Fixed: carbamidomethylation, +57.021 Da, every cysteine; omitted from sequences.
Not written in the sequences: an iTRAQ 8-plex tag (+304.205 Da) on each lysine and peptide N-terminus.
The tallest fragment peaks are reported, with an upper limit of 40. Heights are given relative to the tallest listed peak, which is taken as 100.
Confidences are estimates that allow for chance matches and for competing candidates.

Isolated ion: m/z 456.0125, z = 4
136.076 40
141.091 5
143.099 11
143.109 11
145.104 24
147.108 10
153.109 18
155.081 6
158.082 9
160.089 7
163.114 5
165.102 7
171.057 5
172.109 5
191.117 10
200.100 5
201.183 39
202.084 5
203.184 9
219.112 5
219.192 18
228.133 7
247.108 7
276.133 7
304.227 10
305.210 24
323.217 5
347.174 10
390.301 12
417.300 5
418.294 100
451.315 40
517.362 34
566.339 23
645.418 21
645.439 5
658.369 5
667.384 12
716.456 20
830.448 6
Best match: LVQAFQYTDK [confident, 99%]
Formula: C70[13C]14H133N19[15N]2O23; Calculated monoisotopic mass: 1820.0294 Da; Backbone bonds with an ion: 8 of 9; Protein match: Peroxiredoxin-4 (Prdx4, O08807); Organism: Mus musculus
Fragment matches:
m/z 418.294: b1
m/z 136.076: immonium Y
m/z 451.315: y1
m/z 517.362: b2
m/z 305.210: tag ion
m/z 566.339: y2
m/z 645.418: b3
m/z 716.456: b4
m/z 667.384: y3
m/z 390.301: a1
m/z 191.117: internal-AF-CO
m/z 276.133: internal-FQ
m/z 228.133: internal-VQ
m/z 830.448: y4
m/z 172.109: internal-QA-CO
m/z 200.100: internal-QA
m/z 219.112: internal-AF

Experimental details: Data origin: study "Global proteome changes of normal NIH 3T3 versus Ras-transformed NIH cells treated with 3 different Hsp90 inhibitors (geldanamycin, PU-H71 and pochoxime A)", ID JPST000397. Organism: Mus musculus. Digested with trypsin. Data were collected on TripleTOF 5600.